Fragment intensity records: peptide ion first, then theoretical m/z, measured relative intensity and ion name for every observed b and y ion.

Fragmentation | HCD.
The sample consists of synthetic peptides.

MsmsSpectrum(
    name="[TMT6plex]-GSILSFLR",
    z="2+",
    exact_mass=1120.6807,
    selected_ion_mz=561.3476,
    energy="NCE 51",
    mz=[175.119,287.192,288.203,374.224,435.271,487.308,522.303,600.392,635.388,687.424,748.472,835.504],
    i=[0.85,0.19,0.08,0.82,0.04,1.00,0.06,0.62,0.05,0.29,0.02,0.02],
    assignment=["y1","b1","y2","b2","y3","b3","y4","b4","y5","b5","y6","y7"]
)

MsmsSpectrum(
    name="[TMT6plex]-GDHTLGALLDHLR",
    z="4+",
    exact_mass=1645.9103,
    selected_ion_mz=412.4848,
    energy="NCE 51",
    mz=[175.119,213.135,270.142,270.648,287.192,288.203,320.666,402.219,405.719,425.262,539.278,540.289,640.325,653.373],
    i=[0.40,0.04,0.27,0.07,0.11,0.19,0.12,1.00,0.03,0.23,0.18,0.10,0.02,0.03],
    assignment=["y1","y3²⁺","b3²⁺","y4²⁺","b1","y2","b4²⁺","b2","b6²⁺","y3","b3","y4","b4","y5"]
)

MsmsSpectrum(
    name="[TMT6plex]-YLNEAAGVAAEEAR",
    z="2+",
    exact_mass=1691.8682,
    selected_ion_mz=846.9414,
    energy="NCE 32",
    mz=[175.119,246.156,375.199,393.234,504.241,506.318,575.278,620.361,646.315,745.384,749.403,802.405,820.440,873.442,891.477,944.480,948.499,1047.567,1073.522,1118.604,1187.565,1189.641,1300.649,1318.684,1447.727,1518.764],
    i=[0.53,0.96,0.35,1.00,0.05,0.48,0.10,0.30,0.17,0.06,0.45,0.26,0.35,0.27,0.27,0.42,0.40,0.25,0.17,0.17,0.36,0.11,0.36,0.10,0.13,0.08],
    assignment=["y1","y2","y3","b1","y4","b2","y5","b3","y6","y7","b4","y8","b5","y9","b6","y10","b7","b8","y11","b9","y12","b10","y13","b11","b12","b13"]
)

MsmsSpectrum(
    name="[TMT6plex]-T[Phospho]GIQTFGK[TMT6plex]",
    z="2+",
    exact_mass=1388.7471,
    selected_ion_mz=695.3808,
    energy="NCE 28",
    mz=[376.276,411.184,433.297,468.206,580.366,581.290,681.413,709.348,809.472,922.556,957.464,979.577,1014.486],
    i=[0.16,1.00,0.38,0.07,0.28,0.37,0.42,0.20,0.37,0.07,0.03,0.63,0.02],
    assignment=["y1","b1","y2","b2","y3","b3","y4","b4","y5","y6","b6","y7","b7"]
)

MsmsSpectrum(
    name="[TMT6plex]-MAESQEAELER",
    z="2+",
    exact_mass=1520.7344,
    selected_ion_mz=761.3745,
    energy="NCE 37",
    mz=[175.119,304.162,361.211,417.246,432.248,546.288,561.290,617.325,648.322,746.368,776.381,874.427,905.424,961.458,976.461,1090.501,1105.503,1161.538,1218.587,1347.630],
    i=[1.00,0.09,0.64,0.38,0.31,0.06,0.58,0.53,0.24,0.13,0.40,0.08,0.58,0.49,0.35,0.26,0.68,0.64,0.15,0.32],
    assignment=["y1","y2","b1","y3","b2","y4","b3","y5","b4","y6","b5","y7","b6","y8","b7","y9","b8","y10","b9","b10"]
)

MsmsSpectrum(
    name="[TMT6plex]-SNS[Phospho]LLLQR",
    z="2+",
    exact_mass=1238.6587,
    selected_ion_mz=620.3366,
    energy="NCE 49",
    mz=[175.119,303.178,317.202,416.262,431.245,529.346,642.430,824.412],
    i=[1.00,0.16,0.29,0.14,0.27,0.08,0.05,0.02],
    assignment=["y1","y2","b1","y3","b2","y4","y5","b5"]
)

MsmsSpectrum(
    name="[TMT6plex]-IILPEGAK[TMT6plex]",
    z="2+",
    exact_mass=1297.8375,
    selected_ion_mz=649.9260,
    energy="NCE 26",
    mz=[343.254,365.718,376.276,447.313,456.338,504.334,569.422,633.377,730.430,795.518,843.514,923.576,956.598],
    i=[0.44,0.02,0.07,0.01,0.40,0.18,0.95,0.04,1.00,0.10,0.29,0.03,0.33],
    assignment=["b1","y5²⁺","y1","y2","b2","y3","b3","y4","y5","b5","y6","b7","y7"]
)

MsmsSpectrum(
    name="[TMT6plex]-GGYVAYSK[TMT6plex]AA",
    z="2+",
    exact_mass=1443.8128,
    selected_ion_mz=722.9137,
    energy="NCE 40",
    mz=[287.192,344.213,507.276,518.350,605.382,606.345,642.871,677.382,678.390,768.445,839.482,840.445,927.477,938.551,1101.614,1158.636],
    i=[0.21,0.38,1.00,0.23,0.38,0.80,0.19,0.84,0.28,0.31,0.31,0.38,0.16,0.10,0.04,0.04],
    assignment=["b1","b2","b3","y3","y4","b4","b8²⁺","b5","b9²⁺","y5","y6","b6","b7","y7","y8","y9"]
)

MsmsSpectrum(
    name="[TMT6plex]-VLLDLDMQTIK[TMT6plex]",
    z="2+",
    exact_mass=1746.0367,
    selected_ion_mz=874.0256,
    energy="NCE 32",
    mz=[329.239,376.276,442.323,489.360,555.407,590.407,670.434,718.466,783.518,849.507,898.545,964.534,1029.585,1077.618,1157.644,1192.645,1258.691,1305.729,1371.776,1418.813],
    i=[0.84,0.87,0.66,0.29,0.41,0.34,1.00,0.20,0.23,0.70,0.76,0.29,0.18,0.53,0.20,0.36,0.16,0.30,0.11,0.39],
    assignment=["b1","y1","b2","y2","b3","y3","b4","y4","b5","y5","b6","y6","b7","y7","b8","y8","b9","y9","b10","y10"]
)

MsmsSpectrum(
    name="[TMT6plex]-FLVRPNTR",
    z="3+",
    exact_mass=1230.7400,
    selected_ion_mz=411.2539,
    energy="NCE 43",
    mz=[175.119,244.135,276.167,322.185,371.720,373.250,377.239,390.210,421.776,428.262,478.798,487.262,490.323,529.321,589.391],
    i=[0.42,0.04,0.11,0.02,0.04,0.07,1.00,0.16,0.01,0.06,0.05,0.73,0.66,0.01,0.13],
    assignment=["y1","y4²⁺","y2","y5²⁺","y6²⁺","b4²⁺","b1","y3","b5²⁺","y7²⁺","b6²⁺","y4","b2","b7²⁺","b3"]
)

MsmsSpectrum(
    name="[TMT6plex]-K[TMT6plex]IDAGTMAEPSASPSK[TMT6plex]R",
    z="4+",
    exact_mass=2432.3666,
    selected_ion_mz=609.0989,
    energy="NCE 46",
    mz=[175.119,266.692,294.218,350.760,358.734,402.250,408.273,437.769,443.792,472.302,481.285,522.826,529.811,532.377,587.428,588.347,594.333,619.409,623.865,629.851,688.386,695.372,716.462,745.895,774.406,803.494,809.925,815.539,867.438,874.531,943.598,961.563,1044.645,1058.616,1175.686,1187.658,1246.723,1258.695,1375.766,1389.736,1547.805],
    i=[0.28,0.01,0.14,0.05,0.08,0.04,1.00,0.04,0.12,0.34,0.05,0.77,0.45,0.02,0.10,0.44,0.05,0.02,0.31,0.04,0.20,0.01,0.15,0.01,0.02,0.09,0.02,0.11,0.01,0.08,0.07,0.10,0.06,0.32,0.03,0.03,0.02,0.04,0.02,0.03,0.01],
    assignment=["y1","y2²⁺","b1²⁺","b2²⁺","y4²⁺","y5²⁺","b3²⁺","y6²⁺","b4²⁺","b5²⁺","y7²⁺","b6²⁺","y8²⁺","y2","b1","b7²⁺","y9²⁺","y3","b8²⁺","y10²⁺","b9²⁺","y11²⁺","y4","y12²⁺","y13²⁺","y5","y14²⁺","b3","y15²⁺","y6","b5","y7","b6","y8","b7","y9","b8","y10","b9","y11","y13"]
)

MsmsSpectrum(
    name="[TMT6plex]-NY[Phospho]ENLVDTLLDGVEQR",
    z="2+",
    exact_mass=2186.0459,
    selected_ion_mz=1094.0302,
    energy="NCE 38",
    mz=[175.119,303.178,344.213,432.220,587.243,588.310,703.337,716.285,816.421,830.328,929.505,943.412,1030.553,1042.481,1145.580,1157.508,1244.648,1471.775,1599.750],
    i=[0.25,0.31,0.19,0.05,0.08,1.00,0.08,0.09,0.07,0.14,0.03,0.18,0.26,0.12,0.09,0.16,0.06,0.05,0.07],
    assignment=["y1","y2","b1","y3","b2","y5","y6","b3","y7","b4","y8","b5","y9","b6","y10","b7","y11","y13","b11"]
)

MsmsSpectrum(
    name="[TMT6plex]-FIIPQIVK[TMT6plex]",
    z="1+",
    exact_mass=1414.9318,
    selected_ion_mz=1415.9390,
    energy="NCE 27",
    mz=[376.276,377.239,475.344,490.323,603.407,813.540,828.518,926.624,941.602,1039.708,1040.671],
    i=[0.14,0.04,0.06,0.11,0.42,1.00,0.08,0.12,0.18,0.07,0.26],
    assignment=["y1","b1","y2","b2","b3","y5","b5","y6","b6","y7","b7"]
)

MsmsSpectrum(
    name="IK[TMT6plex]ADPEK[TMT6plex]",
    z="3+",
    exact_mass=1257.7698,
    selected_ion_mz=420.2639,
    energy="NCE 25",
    mz=[236.178,271.697,301.689,329.210,359.203,376.276,377.737,442.258,471.349,505.318,542.386,573.350,602.371,657.413,717.398,788.435],
    i=[0.07,0.04,1.00,0.21,0.08,0.28,0.01,0.02,0.27,0.20,0.10,0.07,0.75,0.46,0.03,0.02],
    assignment=["b2²⁺","b3²⁺","y3²⁺","b4²⁺","y4²⁺","y1","b5²⁺","b6²⁺","b2","y2","b3","y6²⁺","y3","b4","y4","y5"]
)